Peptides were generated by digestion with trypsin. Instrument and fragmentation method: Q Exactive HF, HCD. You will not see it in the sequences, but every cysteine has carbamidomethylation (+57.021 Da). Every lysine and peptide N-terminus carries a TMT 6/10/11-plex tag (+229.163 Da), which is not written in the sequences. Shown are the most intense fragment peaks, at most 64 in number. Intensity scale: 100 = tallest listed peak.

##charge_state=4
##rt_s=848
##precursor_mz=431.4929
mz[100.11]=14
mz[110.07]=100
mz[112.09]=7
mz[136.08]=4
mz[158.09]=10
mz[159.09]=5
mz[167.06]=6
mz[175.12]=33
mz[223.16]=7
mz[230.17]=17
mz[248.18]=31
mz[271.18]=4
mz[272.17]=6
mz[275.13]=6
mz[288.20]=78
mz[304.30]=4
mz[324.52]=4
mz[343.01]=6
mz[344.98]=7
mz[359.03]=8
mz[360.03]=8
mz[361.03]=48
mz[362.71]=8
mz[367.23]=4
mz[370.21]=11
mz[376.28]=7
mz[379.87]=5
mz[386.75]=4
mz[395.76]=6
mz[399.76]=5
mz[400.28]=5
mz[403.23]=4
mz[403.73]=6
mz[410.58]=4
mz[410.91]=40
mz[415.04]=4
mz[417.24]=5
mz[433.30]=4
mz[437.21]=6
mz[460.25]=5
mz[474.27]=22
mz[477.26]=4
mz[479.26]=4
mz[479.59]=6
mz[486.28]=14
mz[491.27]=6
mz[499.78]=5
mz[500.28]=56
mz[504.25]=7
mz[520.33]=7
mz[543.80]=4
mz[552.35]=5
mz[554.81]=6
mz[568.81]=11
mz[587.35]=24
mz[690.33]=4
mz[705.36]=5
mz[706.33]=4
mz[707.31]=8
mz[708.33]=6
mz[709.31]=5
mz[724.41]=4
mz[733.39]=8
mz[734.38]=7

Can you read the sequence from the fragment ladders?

Taking the precursor at m/z 431.4929 with its charge of 4+, we get a neutral mass of 1721.942 Da.

The y series is read from the C-terminus and starts from water plus a proton (19.018):
y1 175.12: +156.10 = R
y2 288.20: +113.08 = L/I
y3 403.23: +115.03 = D
y4 474.27: +71.04 = A
y5 587.35: +113.08 = L/I
y6 724.41: +137.06 = H
Gap from the last y ion to MH+: 998.54 = residues not identified by this step

That gives <gap 998.54>HLADLR; these steps do not settle the rest. Each L may be isoleucine.

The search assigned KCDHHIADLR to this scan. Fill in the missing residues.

998.54: (+229.16)-K(+229.16)C(+57.02)DH, 998.537 by calculation
Its calculated mass is 1721.940 Da, and the precursor gives 1721.942.

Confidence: confident
Peak assignments: 110.07 imm. H, 112.09 imm. R-NH3, 158.09 y1-NH3, 175.12 y1, 230.17 intact tag, 271.18 y2-NH3, 275.13 internal HH, 288.20 y2, 362.71 y6(2+), 403.23 y3, 417.24 b6(3+), 437.21 internal HIAD, 474.27 y4, 479.26 b8(3+), 479.59 b8(3+) iso1, 491.27 b4-H2O(2+), 500.28 b4(2+), 568.81 b5(2+), 587.35 y5, 724.41 y6